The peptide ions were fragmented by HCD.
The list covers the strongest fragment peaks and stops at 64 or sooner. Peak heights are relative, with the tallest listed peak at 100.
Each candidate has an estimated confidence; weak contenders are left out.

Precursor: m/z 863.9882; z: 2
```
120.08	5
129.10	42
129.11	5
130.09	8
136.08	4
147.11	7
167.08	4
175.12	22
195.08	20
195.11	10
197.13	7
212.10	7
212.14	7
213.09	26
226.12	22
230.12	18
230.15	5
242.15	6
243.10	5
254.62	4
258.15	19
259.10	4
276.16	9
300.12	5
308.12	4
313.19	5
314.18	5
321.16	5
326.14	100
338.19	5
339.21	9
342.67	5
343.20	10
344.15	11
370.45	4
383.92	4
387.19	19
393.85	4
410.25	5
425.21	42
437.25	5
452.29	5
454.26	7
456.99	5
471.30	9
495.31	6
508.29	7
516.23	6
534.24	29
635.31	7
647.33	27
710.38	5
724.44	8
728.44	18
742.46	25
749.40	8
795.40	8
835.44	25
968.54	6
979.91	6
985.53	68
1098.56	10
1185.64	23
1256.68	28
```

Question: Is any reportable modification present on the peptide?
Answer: Modifications to report: none.

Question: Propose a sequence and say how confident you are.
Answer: KTQLASLPQIIEEEK
ID confidence: near certain

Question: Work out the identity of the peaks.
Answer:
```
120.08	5 ?
129.10	42 y1-18
129.11	5 ?
130.09	8 y1-17
136.08	4 ?
147.11	7 y1
167.08	4 ?
175.12	22 ?
195.08	20 ?
195.11	10 ?
197.13	7 ?
212.10	7 ?
212.14	7 b2-18
213.09	26 ?
226.12	22 ?
230.12	18 ?
230.15	5 b2
242.15	6 ?
243.10	5 ?
254.62	4 ?
258.15	19 y2-18
259.10	4 ?
276.16	9 y2
300.12	5 ?
308.12	4 ?
313.19	5 internal QLA
314.18	5 ?
321.16	5 ?
326.14	100 ?
338.19	5 ?
339.21	9 internal LPQ
342.67	5 ?
343.20	10 internal TQL
344.15	11 ?
370.45	4 ?
383.92	4 ?
387.19	19 y3-18
393.85	4 ?
410.25	5 ?
425.21	42 ?
437.25	5 ?
452.29	5 internal LPQI
454.26	7 b4-17
456.99	5 ?
471.30	9 b4
495.31	6 ?
508.29	7 ?
516.23	6 y4-18
534.24	29 y4
635.31	7 ?
647.33	27 y5
710.38	5 internal PQIIEE
724.44	8 b7-18
728.44	18 ?
742.46	25 b7
749.40	8 ?
795.40	8 ?
835.44	25 ?
968.54	6 ?
979.91	6 ?
985.53	68 y8
1098.56	10 ?
1185.64	23 y10
1256.68	28 y11
```

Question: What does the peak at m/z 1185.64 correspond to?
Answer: That peak, m/z 1185.64, is y10: the last 10 residues (SLPQIIEEEK), charge 1+.

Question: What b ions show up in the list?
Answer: b2, b4 and b7.

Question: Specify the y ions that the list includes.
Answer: y1, y2, y4, y5, y8, y10 and y11.

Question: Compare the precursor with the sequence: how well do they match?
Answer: The error is +6.1 ppm, given a calculated m/z of 863.9829.